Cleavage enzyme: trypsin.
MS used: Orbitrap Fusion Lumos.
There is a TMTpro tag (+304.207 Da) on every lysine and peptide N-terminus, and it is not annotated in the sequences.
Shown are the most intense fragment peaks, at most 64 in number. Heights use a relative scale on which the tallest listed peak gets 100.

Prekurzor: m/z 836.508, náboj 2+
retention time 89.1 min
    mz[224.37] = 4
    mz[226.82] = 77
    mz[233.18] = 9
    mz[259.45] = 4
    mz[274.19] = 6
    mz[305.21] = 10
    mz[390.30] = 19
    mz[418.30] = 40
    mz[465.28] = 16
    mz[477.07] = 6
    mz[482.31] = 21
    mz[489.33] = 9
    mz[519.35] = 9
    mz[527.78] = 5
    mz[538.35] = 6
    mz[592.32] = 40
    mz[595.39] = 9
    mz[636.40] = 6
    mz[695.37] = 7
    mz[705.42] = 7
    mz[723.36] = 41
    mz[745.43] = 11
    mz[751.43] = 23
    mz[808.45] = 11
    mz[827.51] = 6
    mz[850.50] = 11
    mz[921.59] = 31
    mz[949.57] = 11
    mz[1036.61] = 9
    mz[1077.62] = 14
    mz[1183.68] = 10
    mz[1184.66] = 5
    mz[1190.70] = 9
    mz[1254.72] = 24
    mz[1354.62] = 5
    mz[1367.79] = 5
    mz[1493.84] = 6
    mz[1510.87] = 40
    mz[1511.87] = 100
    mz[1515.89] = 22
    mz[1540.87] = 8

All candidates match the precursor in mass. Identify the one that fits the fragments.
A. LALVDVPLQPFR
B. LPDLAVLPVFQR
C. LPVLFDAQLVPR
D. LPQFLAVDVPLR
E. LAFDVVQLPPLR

E, sequence LAFDVVQLPPLR. Matched b and y fragment ions: 4 for A, 3 for B, 2 for C, 2 for D and 14 for E.

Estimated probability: 99%
Annotated peaks: 482.31 y4; 595.39 y5; 921.59 y8; 1036.61 y9; 1183.68 y10; 1254.72 y11; 418.30 b1; 489.33 b2; 636.40 b3; 751.43 b4; 850.50 b5; 949.57 b6; 1077.62 b7; 1190.70 b8; 465.28 y4-NH3; 1367.79 b10-NH3; 390.30 a1; 827.51 precursor-H2O++; 305.21 tag ion